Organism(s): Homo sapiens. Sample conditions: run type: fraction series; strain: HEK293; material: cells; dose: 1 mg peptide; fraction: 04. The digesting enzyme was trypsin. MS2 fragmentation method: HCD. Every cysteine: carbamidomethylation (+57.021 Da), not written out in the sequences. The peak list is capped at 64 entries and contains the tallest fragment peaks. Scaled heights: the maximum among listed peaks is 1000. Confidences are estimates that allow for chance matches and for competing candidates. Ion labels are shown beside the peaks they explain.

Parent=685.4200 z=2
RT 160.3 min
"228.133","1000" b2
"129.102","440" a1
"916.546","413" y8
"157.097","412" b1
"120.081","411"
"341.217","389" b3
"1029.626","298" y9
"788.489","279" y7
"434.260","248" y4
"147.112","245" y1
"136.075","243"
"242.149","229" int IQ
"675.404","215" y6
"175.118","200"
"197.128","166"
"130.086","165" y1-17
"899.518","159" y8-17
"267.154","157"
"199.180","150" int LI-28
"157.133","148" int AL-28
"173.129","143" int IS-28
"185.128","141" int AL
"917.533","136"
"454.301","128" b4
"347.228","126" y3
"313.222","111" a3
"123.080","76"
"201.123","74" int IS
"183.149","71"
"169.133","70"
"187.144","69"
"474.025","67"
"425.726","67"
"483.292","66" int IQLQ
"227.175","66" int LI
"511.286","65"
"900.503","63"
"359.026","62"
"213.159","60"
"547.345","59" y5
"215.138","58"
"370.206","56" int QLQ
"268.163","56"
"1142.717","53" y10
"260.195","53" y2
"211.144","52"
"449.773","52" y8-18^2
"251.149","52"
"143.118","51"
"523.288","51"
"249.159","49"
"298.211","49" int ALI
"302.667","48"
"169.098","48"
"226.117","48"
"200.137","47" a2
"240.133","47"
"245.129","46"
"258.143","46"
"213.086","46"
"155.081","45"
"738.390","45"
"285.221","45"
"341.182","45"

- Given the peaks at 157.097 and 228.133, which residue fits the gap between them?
  The separation is 71.036, consistent with alanine (A) at residue mass 71.037.

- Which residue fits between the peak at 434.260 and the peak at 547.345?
  The gap is 113.085, which matches leucine or isoleucine (L/I), residue mass 113.084.

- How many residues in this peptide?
  It has 12 residues.

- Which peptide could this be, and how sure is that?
  [Carbamyl]-LALIQLQISSIK
Match confidence: 99%

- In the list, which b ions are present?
  b1, b2, b3 and b4.

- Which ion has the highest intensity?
  The ion at m/z 228.133 is b2, corresponding to the first 2 residues (LA), charge 1+.